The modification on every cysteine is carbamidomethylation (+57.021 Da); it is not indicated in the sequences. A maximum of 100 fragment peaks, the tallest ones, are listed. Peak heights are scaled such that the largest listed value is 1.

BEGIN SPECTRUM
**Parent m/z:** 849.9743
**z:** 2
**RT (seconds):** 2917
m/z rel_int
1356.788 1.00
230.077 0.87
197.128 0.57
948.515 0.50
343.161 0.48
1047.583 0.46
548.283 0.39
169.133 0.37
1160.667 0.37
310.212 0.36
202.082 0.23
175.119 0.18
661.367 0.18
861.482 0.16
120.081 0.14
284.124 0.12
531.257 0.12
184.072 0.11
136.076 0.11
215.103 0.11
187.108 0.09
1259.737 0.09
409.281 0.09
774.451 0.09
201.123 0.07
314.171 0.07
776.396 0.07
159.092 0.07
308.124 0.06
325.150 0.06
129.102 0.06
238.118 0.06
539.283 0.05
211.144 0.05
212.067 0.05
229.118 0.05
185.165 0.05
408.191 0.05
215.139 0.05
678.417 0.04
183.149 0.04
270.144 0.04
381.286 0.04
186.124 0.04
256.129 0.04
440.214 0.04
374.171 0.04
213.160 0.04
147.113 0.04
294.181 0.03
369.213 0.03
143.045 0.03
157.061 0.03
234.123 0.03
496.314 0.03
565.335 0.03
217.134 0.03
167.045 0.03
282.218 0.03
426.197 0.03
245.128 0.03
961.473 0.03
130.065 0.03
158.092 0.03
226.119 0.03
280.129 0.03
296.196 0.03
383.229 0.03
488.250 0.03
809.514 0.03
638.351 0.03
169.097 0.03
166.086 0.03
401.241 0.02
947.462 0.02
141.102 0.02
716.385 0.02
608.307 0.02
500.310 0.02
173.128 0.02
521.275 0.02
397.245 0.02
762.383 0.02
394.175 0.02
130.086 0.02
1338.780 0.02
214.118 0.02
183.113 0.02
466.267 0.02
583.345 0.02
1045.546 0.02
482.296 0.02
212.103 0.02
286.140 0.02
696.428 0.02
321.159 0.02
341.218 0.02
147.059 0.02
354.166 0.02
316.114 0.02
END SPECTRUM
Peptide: NDIPVIVSSLLPFER, probability 0.99
Mods: none | Calculated mass: 1697.9352 Da | Bonds covered: 11 of 14 | Protein match: Ribosome biogenesis protein TSR1, putative (PF3D7_1451900, Q8IKV7) | Neutral mass: 1697.934 Da | Residues whose order the peaks leave open: N1-D2, P12-E14
Annotation:
- y1 +R, 175.119
- y4 +PFE, 548.283
- y5 +L, 661.367
- y6 +L, 774.451
- y7 +S, 861.482
- y8 +S, 948.515
- y9 +V, 1047.583
- y10 +I, 1160.667
- y11 +V, 1259.737
- y12 +P, 1356.788
- b2 +ND, 230.077
- b3 +I, 343.161
- b4 +P, 440.214
- b5 +V, 539.283
- y1-NH3, 158.092
- y4-NH3, 531.257
- y12-H2O, 1338.780
- b2-H2O, 212.067
- b3-H2O, 325.150
- b5-H2O, 521.275
- a2, 202.082
- int(VS-H2O), 169.097
- int(PV-CO), 169.133
- int(SL-CO), 173.128
- int(SL-H2O), 183.113
- int(IP-CO), 183.149
- int(VI-CO), 185.165
- int(VS), 187.108
- int(PV), 197.128
- int(SL), 201.123
- int(IP), 211.144
- int(VI), 213.160
- int(PF-CO), 217.134
- int(DI), 229.118
- int(PF), 245.128
- int(IPV), 310.212
- int(PFE), 374.171
- int(SSLL), 401.241
- int(PVIV), 409.281
- int(PVIVS), 496.314
- int(PVIVSS), 583.345
- imm F, 120.081

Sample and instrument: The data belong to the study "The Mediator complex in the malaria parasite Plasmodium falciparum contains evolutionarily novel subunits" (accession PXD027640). Biological source: Plasmodium falciparum 3D7. Proteins were subjected to digestion with trypsin. The peptides were measured on Q Exactive.